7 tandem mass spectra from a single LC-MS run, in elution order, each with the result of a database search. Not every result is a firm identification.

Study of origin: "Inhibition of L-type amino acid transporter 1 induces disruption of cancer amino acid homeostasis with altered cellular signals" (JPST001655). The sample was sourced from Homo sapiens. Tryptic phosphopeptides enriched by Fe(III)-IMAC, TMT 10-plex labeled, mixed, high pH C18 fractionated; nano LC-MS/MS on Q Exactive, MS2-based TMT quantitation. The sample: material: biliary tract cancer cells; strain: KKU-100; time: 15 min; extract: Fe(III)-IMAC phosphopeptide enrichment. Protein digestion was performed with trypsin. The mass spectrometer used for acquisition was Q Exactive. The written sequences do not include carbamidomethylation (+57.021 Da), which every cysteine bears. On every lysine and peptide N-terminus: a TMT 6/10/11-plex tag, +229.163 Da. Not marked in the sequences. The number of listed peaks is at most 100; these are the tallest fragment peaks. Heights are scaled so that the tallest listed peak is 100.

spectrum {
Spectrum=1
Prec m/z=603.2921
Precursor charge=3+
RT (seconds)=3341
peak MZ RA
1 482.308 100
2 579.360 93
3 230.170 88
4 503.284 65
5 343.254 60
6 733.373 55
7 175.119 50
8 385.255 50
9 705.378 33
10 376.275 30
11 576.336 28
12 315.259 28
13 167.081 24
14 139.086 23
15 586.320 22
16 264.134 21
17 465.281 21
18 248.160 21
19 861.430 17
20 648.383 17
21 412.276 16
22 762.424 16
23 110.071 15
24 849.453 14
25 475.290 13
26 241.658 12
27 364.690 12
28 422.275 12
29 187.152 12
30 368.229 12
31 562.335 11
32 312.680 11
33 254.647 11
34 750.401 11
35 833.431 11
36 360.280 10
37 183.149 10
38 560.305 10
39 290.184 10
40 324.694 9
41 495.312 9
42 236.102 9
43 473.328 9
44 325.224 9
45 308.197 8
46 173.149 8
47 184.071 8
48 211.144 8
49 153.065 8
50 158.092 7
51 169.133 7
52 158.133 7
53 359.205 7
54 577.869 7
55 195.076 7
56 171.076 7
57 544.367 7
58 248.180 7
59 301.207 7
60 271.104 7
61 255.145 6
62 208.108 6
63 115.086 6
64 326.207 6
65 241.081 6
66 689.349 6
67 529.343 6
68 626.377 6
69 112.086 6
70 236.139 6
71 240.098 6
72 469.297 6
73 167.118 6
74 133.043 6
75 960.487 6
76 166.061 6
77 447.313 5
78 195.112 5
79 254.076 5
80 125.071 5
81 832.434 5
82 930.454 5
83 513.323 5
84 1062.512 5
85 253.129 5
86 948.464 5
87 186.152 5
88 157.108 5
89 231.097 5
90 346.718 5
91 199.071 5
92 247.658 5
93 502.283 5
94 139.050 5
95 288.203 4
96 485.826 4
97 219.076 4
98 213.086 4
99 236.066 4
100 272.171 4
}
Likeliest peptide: ICTEQSNS(ph)PPPIR (0.99)
Modified residues: phosphorylation on S8 | Bonds covered: 11 of 12
Matched peaks: 482.308 y4 | 579.360 y5 | 230.170 whole tag | 503.284 b2 | 343.254 b1 | 733.373 b4 | 175.119 y1 | 385.255 y3 | 705.378 a4 | 576.336 a3 | 315.259 a1 | 586.320 b3-H2O | 465.281 y4-NH3 | 861.430 b5 | 648.383 y6-H3PO4 | 762.424 y7-H3PO4 | 849.453 y8-H3PO4 | 475.290 a2 | 241.658 y4²⁺ | 368.229 y3-NH3 | 562.335 y5-NH3 | 833.431 a5 | 183.149 PI-CO internal | 290.184 y5²⁺ | 324.694 y6-H3PO4²⁺ | 308.197 PPI internal | 211.144 PI internal | 158.092 y1-NH3 | 112.086 R-NH3 immonium | 167.118 PP-CO internal | 133.043 C(cam) immonium | 195.112 PP internal | 930.454 b6-H2O | 1062.512 b7 | 948.464 b6 | 157.108 y1-H2O | 231.097 TE internal | 288.203 y2 | 213.086 TE-H2O internal

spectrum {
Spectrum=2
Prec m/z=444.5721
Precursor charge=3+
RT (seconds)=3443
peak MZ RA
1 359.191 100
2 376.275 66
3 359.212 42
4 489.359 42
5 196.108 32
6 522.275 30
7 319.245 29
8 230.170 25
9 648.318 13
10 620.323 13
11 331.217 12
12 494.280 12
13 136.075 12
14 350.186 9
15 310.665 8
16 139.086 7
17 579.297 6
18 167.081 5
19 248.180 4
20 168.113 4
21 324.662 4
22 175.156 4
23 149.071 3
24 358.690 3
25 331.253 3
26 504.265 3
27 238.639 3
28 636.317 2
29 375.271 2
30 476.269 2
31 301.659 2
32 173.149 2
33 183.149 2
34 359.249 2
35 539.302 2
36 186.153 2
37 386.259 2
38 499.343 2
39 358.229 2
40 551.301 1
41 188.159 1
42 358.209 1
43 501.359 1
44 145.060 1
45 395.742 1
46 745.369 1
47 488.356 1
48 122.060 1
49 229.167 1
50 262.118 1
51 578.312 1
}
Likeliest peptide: EYGS(ph)PLK (0.99)
Modified residues: phosphorylation on S4 | Bonds covered: 5 of 6
Matched peaks: 376.275 y1 | 359.212 b1 | 489.359 y2 | 522.275 b2 | 230.170 whole tag | 648.318 b4-H3PO4 | 331.217 a1 | 494.280 a2 | 136.075 Y immonium | 579.297 b3 | 504.265 b2-H2O | 359.249 y1-NH3 | 551.301 a3 | 745.369 b5-H3PO4

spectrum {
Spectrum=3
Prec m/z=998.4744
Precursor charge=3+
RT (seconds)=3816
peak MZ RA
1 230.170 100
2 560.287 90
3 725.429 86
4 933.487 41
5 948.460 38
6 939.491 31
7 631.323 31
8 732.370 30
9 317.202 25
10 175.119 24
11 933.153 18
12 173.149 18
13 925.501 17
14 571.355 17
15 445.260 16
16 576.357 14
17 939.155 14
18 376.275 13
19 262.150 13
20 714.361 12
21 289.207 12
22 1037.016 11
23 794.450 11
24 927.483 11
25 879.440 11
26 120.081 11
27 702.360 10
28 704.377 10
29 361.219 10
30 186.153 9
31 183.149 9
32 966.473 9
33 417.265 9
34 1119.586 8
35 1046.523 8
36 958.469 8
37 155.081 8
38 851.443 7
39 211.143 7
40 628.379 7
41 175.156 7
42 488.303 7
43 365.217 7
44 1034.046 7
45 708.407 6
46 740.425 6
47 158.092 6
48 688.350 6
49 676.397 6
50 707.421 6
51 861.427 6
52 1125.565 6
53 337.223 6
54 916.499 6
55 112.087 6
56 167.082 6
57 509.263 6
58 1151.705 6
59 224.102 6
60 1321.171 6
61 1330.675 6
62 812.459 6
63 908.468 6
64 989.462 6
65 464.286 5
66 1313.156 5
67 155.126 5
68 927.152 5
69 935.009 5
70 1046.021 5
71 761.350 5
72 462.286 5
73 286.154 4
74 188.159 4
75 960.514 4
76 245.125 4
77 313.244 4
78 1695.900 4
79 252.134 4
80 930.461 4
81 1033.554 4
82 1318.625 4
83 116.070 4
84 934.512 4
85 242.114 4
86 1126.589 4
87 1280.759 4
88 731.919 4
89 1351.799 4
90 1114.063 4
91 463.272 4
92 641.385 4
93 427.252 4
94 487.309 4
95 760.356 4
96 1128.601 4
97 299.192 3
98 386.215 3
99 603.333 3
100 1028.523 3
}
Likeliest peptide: SQDATFS(ph)PGSEQAEKS(ph)PGPIVSR (0.95)
Modified residues: phosphorylation on S7 and phosphorylation on S16 | Bonds covered: 12 of 22
Matched peaks: 230.170 whole tag | 560.287 b3 | 725.429 y7 | 948.460 b7-H3PO4 | 631.323 b4 | 732.370 b5 | 317.202 b1 | 175.119 y1 | 925.501 y16-H3PO4²⁺ | 571.355 y5 | 445.260 b2 | 576.357 y9-H3PO4²⁺ | 262.150 y2 | 714.361 b5-H2O | 289.207 a1 | 794.450 y8-H3PO4 | 879.440 b6 | 120.081 F immonium | 704.377 a5 | 361.219 y3 | 183.149 PI-CO internal | 417.265 a2 | 155.081 PG internal | 851.443 a6 | 211.143 PI internal | 628.379 y6 | 365.217 PGPI internal | 708.407 y7-NH3 | 740.425 y12-H3PO4²⁺ | 158.092 y1-NH3 | 676.397 y11-H3PO4²⁺ | 707.421 y7-H2O | 861.427 b6-H2O | 112.087 R-NH3 immonium | 1151.705 y9-H3PO4 | 224.102 PGS-H2O internal | 464.286 PGPIV internal | 245.125 y2-NH3 | 252.134 PGP internal | 242.114 PGS internal | 1280.759 y10-H3PO4 | 1351.799 y11-H3PO4 | 427.252 b2-H2O | 487.309 EK internal | 603.333 a4

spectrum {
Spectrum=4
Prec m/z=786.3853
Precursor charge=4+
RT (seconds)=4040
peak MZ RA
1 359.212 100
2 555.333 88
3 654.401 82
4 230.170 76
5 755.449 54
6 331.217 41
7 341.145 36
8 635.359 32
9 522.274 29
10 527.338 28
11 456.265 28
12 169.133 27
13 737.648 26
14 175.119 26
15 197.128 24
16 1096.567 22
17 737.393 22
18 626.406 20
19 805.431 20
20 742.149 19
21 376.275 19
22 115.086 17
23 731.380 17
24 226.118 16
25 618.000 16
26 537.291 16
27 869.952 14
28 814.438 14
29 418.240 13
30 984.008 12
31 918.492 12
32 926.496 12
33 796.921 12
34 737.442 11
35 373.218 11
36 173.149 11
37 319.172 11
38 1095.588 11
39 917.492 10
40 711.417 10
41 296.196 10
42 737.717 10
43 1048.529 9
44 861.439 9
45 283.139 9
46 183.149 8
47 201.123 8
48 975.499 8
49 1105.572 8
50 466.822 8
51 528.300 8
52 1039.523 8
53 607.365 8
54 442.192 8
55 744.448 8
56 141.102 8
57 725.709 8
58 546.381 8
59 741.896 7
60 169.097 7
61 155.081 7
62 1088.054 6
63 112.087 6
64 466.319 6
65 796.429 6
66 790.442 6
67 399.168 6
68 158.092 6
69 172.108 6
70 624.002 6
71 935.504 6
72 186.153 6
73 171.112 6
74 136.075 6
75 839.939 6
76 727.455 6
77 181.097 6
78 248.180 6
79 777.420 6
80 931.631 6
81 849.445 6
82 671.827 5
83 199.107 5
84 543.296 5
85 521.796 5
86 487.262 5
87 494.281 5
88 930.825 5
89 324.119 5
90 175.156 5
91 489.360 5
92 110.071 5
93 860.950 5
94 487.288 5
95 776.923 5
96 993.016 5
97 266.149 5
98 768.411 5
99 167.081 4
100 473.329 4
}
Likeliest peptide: EPVVTPQDLEGPGRAES(ph)KES(ph)VGSR (0.45) or EPVVT(ph)PQDLEGPGRAESKES(ph)VGSR (0.40)
Matched peaks for the first candidate: 359.212 b1 | 555.333 b3 | 654.401 b4 | 230.170 whole tag | 755.449 b5 | 331.217 a1 | 341.145 PQD internal | 527.338 a3 | 456.265 b2 | 175.119 y1 | 626.406 a4 | 418.240 y4 | 737.442 b5-H2O | 319.172 y3 | 1095.588 b8 | 296.196 PVV internal | 442.192 TPQD internal | 112.087 R-NH3 immonium | 158.092 y1-NH3 | 727.455 a5 | 487.262 y5-H3PO4 | 487.288 y7-H3PO4²⁺

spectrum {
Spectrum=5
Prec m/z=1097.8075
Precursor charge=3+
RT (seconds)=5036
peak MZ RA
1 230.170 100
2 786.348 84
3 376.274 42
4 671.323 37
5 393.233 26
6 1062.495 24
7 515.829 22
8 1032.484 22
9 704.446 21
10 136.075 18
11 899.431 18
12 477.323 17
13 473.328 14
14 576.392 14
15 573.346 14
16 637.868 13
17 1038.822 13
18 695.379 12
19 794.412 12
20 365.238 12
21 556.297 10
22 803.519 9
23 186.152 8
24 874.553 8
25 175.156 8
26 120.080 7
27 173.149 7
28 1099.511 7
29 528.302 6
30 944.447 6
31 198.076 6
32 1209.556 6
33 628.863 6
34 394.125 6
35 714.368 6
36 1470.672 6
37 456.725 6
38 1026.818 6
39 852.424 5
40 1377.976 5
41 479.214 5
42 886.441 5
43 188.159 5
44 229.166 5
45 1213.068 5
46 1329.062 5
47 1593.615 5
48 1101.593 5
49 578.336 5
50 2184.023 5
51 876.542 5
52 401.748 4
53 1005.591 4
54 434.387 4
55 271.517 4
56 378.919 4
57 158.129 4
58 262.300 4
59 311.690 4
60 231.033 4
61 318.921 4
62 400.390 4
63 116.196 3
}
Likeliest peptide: YYDDIYFDS(ph)DS(ph)EDEDRAVQVTK (0.99)
Modified residues: phosphorylation on S9 and phosphorylation on S11 | Bonds covered: 17 of 21
Matched peaks: 230.170 whole tag | 786.348 b4 | 376.274 y1 | 671.323 b3 | 393.233 b1 | 1062.495 b6 | 515.829 y7²⁺ | 704.446 y4 | 136.075 Y immonium | 899.431 b5 | 477.323 y2 | 576.392 y3 | 573.346 y8²⁺ | 637.868 y9²⁺ | 695.379 y10²⁺ | 794.412 y12-H3PO4²⁺ | 365.238 a1 | 556.297 b2 | 803.519 y5 | 874.553 y6 | 120.080 F immonium | 528.302 a2 | 1209.556 b7 | 628.863 y9-H2O²⁺ | 394.125 YDD internal

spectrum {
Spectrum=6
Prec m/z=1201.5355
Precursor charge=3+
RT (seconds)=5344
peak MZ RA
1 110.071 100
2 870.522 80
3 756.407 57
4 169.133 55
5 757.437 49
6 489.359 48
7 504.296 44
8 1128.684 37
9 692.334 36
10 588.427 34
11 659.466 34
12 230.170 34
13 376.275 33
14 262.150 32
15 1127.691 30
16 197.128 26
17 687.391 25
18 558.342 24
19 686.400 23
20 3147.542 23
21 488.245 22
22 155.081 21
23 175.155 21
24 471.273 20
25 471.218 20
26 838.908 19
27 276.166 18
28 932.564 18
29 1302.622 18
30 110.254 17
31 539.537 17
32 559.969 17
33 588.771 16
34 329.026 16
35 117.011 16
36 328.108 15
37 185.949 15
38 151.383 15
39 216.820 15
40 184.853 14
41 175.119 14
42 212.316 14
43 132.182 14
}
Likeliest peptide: SQLQALHIGLDS(ph)SSIGS(ph)GPGDAEADDGFPESR (0.20) or SQLQALHIGLDS(ph)S(ph)SIGSGPGDAEADDGFPESR (0.15) or SQLQALHIGLDS(ph)SS(ph)IGSGPGDAEADDGFPESR (0.15) or SQLQALHIGLDSS(ph)SIGS(ph)GPGDAEADDGFPESR (0.15)
Matched peaks for the first candidate: 110.071 H immonium | 870.522 b6 | 757.437 b5 | 504.296 b7²⁺ | 692.334 y6 | 230.170 whole tag | 262.150 y2 | 558.342 b3 | 686.400 b4 | 488.245 y4 | 471.218 y4-NH3 | 175.119 y1

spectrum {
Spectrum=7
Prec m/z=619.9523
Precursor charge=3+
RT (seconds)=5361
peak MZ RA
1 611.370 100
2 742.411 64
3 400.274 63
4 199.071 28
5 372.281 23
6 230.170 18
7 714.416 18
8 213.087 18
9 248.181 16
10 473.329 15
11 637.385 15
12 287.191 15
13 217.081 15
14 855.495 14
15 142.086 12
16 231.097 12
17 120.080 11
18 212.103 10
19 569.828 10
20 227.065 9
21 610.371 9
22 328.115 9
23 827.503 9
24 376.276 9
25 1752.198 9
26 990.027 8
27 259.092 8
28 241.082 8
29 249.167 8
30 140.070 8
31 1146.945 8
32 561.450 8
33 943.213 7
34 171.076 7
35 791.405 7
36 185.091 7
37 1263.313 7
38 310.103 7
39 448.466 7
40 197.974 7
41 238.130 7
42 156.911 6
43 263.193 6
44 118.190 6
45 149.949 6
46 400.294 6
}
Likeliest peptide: GIPNMLLS(ph)EEETES (0.50) or GIPNMLLSEEET(ph)ES (0.25) or GIPNMLLSEEETES(ph) (0.10)
Matched peaks for the first candidate: 611.370 b4 | 742.411 b5 | 400.274 b2 | 372.281 a2 | 230.170 whole tag | 714.416 a5 | 213.087 ET-H2O internal | 287.191 b1 | 217.081 y2-H2O | 855.495 b6 | 231.097 ET internal | 212.103 PN internal | 827.503 a6 | 259.092 EE internal | 241.082 EE-H2O internal